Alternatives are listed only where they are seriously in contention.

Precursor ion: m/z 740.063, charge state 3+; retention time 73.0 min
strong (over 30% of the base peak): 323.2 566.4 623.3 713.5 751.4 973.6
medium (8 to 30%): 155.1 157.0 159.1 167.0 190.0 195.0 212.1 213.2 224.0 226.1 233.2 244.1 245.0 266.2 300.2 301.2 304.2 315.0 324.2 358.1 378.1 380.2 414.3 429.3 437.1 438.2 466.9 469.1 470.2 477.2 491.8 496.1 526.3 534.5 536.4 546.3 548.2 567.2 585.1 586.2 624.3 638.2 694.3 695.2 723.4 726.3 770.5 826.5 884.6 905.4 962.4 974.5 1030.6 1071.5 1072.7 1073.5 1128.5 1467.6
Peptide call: (cam)-C(cam)PPPELPGGPSVFIFPPKPK, 0.75; alternatively something else, 0.25
Observed mass: 2217.167 Da
Ions assigned:
244.1	y2
566.4	y5
713.5	y6
826.5	y7
973.6	y8
1072.7	y9
315.0	b2
638.2	b5
751.4	b6
905.4	b8
962.4	b9
623.3	b12^2+
226.1	y2-18
190.0	a1
567.2	y5 iso1
974.5	y8 iso1
1073.5	y9 iso1

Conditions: Digestion was done with trypsin. Fragmentation technique: HCD. Fragment tolerance: 0.5 m/z.